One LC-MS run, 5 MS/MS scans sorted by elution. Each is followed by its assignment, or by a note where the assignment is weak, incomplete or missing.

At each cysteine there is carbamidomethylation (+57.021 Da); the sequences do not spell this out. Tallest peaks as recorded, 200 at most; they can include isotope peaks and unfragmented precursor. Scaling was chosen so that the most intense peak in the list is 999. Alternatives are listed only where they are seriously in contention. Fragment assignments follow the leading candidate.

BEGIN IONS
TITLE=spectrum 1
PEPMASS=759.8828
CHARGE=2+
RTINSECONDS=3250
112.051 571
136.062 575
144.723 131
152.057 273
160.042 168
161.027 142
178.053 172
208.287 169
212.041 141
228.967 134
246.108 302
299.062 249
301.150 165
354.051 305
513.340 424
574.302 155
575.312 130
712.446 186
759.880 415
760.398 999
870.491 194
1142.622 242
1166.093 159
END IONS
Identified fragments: 246.108 (b3) | 301.150 (internal TGAA) | 513.340 (y5) | 712.446 (y8) | 759.880 (precursor++) | 870.491 (y10) | 1142.622 (y14)
Ranking:
- TSGMGGGTGTGAAPVVAK (90%)

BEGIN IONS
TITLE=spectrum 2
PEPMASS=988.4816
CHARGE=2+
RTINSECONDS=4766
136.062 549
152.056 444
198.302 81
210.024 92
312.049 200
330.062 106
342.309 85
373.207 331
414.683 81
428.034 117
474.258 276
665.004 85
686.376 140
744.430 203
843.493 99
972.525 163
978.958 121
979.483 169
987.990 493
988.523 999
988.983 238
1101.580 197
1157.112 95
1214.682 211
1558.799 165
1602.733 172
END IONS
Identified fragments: 373.207 (y3) | 474.258 (y4) | 744.430 (y7) | 843.493 (y8) | 972.525 (y9) | 978.958 (precursor-H2O++) | 979.483 (precursor-NH3++) | 1101.580 (y10) | 1214.682 (y11) | 1558.799 (y15) | 1602.733 (b16)
Ranking:
- ASEEGGTEIEEVAAKTPEK with an M+1 precursor (90%)

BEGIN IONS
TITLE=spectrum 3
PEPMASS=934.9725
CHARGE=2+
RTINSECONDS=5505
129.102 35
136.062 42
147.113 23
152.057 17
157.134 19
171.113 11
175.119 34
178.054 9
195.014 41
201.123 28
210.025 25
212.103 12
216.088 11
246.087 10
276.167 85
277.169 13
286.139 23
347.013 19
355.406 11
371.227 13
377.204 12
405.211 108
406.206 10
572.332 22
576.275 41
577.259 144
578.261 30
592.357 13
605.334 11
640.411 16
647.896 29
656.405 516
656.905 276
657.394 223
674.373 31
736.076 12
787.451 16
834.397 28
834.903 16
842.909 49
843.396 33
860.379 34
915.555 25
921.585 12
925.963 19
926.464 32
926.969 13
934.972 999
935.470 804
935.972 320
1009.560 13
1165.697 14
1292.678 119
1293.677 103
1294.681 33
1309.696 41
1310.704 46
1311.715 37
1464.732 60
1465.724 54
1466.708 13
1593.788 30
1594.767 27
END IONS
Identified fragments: 157.134 (a2) | 175.119 (y1) | 276.167 (y2) | 277.169 (y2 iso1) | 405.211 (y3) | 577.259 (y5) | 578.261 (y5 iso1) | 834.397 (y15-NH3++) | 834.903 (y15-NH3++ iso1) | 842.909 (y15++) | 860.379 (y8) | 925.963 (precursor-H2O++) | 926.464 (precursor-NH3++) | 926.969 (precursor-NH3++ iso1) | 934.972 (precursor++) | 935.470 (precursor++ iso1) | 935.972 (precursor++ iso2) | 1009.560 (b9) | 1292.678 (b12) | 1293.677 (b12 iso1) | 1294.681 (b12 iso2) | 1464.732 (b14) | 1465.724 (b14 iso1) | 1593.788 (b15)
Ranking:
- AIPNMNVIRPADGN[+0.9840]ETR (80%)

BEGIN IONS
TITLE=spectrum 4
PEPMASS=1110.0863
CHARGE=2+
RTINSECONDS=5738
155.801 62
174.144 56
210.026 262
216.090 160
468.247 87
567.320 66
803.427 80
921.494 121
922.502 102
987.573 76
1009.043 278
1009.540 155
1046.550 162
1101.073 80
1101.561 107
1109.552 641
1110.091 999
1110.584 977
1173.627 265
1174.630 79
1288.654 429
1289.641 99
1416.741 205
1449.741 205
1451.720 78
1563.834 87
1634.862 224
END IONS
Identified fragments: 468.247 (b5-H2O) | 567.320 (b6-H2O) | 803.427 (b8) | 987.573 (y9) | 1009.043 (y19++) | 1009.540 (y19++ iso1) | 1046.550 (b10) | 1101.073 (precursor-H2O++) | 1101.561 (precursor-NH3++) | 1110.091 (precursor++) | 1110.584 (precursor++ iso1) | 1173.627 (y11) | 1174.630 (y11 iso1) | 1288.654 (y12) | 1416.741 (y13) | 1563.834 (y14) | 1634.862 (y15)
Ranking:
- TTPSVVAFKN[+0.9840]GETQVGEVAKR (90%)

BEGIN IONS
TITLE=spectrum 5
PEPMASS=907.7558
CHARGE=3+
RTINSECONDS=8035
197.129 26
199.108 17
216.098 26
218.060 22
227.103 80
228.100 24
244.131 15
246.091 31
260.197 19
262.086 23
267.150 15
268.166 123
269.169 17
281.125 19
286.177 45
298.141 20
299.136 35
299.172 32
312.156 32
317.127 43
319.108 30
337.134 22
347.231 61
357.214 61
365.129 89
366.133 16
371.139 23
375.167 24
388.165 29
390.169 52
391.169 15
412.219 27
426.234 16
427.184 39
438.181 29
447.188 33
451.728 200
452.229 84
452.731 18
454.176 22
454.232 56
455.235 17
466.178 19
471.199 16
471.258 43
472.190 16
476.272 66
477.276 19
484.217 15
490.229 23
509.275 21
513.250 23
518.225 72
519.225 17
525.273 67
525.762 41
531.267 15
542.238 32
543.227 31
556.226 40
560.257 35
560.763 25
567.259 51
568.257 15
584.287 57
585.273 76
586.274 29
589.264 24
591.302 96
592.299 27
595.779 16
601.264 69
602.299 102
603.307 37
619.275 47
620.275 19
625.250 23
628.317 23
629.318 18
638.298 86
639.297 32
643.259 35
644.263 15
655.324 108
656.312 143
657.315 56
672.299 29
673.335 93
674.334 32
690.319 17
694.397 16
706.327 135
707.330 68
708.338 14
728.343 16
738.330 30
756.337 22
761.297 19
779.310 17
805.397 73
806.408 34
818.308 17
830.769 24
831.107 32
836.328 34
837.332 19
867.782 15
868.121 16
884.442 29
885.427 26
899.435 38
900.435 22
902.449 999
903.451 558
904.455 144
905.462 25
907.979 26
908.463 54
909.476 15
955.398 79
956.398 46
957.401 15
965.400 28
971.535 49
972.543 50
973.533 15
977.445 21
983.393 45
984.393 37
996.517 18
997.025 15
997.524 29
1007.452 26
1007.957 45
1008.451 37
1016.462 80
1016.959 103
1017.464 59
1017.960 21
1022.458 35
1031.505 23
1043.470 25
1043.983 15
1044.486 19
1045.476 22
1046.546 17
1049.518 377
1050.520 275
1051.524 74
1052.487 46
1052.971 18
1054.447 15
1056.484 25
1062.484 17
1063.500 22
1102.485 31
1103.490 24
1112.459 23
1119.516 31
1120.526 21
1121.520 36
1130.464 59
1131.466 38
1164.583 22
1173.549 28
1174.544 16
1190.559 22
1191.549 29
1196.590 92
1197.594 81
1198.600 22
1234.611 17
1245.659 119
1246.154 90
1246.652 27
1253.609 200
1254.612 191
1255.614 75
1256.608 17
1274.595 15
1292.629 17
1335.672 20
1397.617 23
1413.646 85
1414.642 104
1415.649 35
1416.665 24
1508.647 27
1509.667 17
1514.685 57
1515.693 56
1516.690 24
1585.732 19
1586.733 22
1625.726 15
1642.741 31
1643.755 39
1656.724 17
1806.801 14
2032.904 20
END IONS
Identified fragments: 197.129 (internal PV) | 218.060 (internal CG) | 246.091 (internal NM) | 260.197 (y2) | 262.086 (internal TC) | 268.166 (b3-H2O) | 269.169 (b3-H2O iso1) | 286.177 (b3) | 299.172 (internal IAN) | 312.156 (internal PVD) | 317.127 (internal ANM) | 319.108 (internal TCG) | 347.231 (y3) | 357.214 (b4) | 365.129 (internal CGF) | 366.133 (internal CGF iso1) | 388.165 (internal ANMA) | 427.184 (internal PVDD) | 451.728 (y8++) | 452.229 (y8++ iso1) | 452.731 (y8++ iso2) | 454.232 (b5-NH3) | 455.235 (b5-NH3 iso1) | 466.178 (internal TCGF) | 471.258 (b5) | 476.272 (y4) | 477.276 (y4 iso1) | 556.226 (internal PVDDE) | 584.287 (b6-H2O) | 585.273 (b6-NH3) | 586.274 (b6-NH3 iso1) | 591.302 (y5) | 592.299 (y5 iso1) | 602.299 (b6) | 603.307 (b6 iso1) | 643.259 (internal PVDDES) | 644.263 (internal PVDDES iso1) | 655.324 (b7-H2O) | 656.312 (b7-NH3) | 657.315 (b7-NH3 iso1) | 673.335 (b7) | 674.334 (b7 iso1) | 706.327 (y6) | 707.330 (y6 iso1) | 708.338 (y6 iso2) | 805.397 (y7) | 806.408 (y7 iso1) | 884.442 (y8-H2O) | 885.427 (y8-NH3) | 902.449 (y8) | 903.451 (y8 iso1) | 904.455 (y8 iso2) | 905.462 (y8 iso3) | 1031.505 (y9-H2O) | 1049.518 (y9) | 1050.520 (y9 iso1) | 1051.524 (y9 iso2) | 1196.590 (y10) | 1197.594 (y10 iso1) | 1198.600 (y10 iso2) | 1253.609 (y11) | 1254.612 (y11 iso1) | 1255.614 (y11 iso2) | 1256.608 (y11 iso3) | 1413.646 (y12) | 1414.642 (y12 iso1) | 1415.649 (y12 iso2) | 1416.665 (y12 iso3) | 1514.685 (y13) | 1515.693 (y13 iso1) | 1516.690 (y13 iso2) | 1585.732 (y14) | 1586.733 (y14 iso1) | 1625.726 (y15-NH3) | 1642.741 (y15) | 1643.755 (y15 iso1)
Ranking:
- ATIANMAP[+15.9949]EYGATCGFFPVDDESLK with an M+1 precursor (90%)

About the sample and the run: The sample derives from Staphylococcus aureus. Experimental condition: material: cytoplasmic proteins; method: label-free nanoLC-MS/MS. Digestion: trypsin.